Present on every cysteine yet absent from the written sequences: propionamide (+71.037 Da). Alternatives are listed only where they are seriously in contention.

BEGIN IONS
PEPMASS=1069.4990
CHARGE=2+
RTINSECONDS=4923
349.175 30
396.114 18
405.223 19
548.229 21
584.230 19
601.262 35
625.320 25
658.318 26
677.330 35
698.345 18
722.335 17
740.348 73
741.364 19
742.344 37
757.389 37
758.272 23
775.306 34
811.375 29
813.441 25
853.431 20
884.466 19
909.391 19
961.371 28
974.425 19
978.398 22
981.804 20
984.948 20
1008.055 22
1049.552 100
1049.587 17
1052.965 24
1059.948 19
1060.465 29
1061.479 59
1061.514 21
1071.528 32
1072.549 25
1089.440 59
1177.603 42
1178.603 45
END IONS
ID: AVDNSNCWQPVIDYIDSK (90%)
PTMs: only the fixed ones
Elemental formula: C93H140N24O32S
Precursor mass error: +2.3 ppm
Bond coverage: 8 of 17
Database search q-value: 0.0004
Protein match: Septin-7 (SEPTIN7, Q16181)
Residues: 120-137
Peptide ends: one end was not made by the enzyme
Stretches of unproven order: A1-N6, P10-V11, Y14-I15, D16-K18
Fragment assignments:
mz,ion
1049.552,y9
740.348,y6
1089.440,b9
1178.603,y10 iso1
1177.603,y10
601.262,b6
775.306,b7
349.175,y3
961.371,b8
625.320,y5
758.272,b7-NH3
853.431,y7
584.230,b6-NH3
722.335,y6-H2O

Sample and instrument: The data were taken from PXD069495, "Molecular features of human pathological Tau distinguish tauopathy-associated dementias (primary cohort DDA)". Sampled organism(s): Homo sapiens. Sample conditions: material: cerebral cortex; clinical group: chronic traumatic encephalopathy; extract: sarkosyl-insoluble fraction. The proteins underwent trypsin digestion. MS/MS acquired on timsTOF Pro.